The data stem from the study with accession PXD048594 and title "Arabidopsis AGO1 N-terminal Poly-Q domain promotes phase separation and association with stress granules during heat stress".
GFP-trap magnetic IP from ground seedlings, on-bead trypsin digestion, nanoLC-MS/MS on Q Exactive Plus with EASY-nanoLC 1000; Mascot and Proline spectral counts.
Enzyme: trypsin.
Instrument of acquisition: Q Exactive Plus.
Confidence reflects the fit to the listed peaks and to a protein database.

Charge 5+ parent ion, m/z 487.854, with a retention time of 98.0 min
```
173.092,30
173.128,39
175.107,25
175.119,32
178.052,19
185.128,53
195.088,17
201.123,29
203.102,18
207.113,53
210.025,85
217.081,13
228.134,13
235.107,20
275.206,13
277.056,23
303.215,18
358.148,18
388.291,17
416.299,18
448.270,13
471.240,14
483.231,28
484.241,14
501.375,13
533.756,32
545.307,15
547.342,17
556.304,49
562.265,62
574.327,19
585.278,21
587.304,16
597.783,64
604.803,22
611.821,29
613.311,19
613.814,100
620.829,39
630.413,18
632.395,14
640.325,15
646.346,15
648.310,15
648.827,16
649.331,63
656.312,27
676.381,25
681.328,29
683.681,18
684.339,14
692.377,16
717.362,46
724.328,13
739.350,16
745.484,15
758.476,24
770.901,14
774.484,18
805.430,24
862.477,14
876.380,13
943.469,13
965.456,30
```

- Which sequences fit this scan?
  1) LATTDEHKEAVESEHQEILKK	very strong

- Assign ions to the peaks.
  185.13 = b2 | 275.21 = y2 | 388.29 = y3 | 448.27 = y7^2+ | 484.24 = b5-H2O | 501.38 = y4 | 556.30 = y9^2+ | 611.82 = y10-H2O^2+ | 620.83 = y10^2+ | 630.41 = y5 | 683.68 = y17^3+ | 717.36 = y18^3+ | 758.48 = y6
Probably co-isolated: GHYLNATAGTC(cam)EEMIKR/4 at m/z 488.48, with 175.12 = y1 | 195.09 = b2 | 303.22 = y2 | 358.15 = b3 | 416.30 = y3 | 585.28 = b5 | 656.31 = b6 | 676.38 = y5 | 965.46 = y7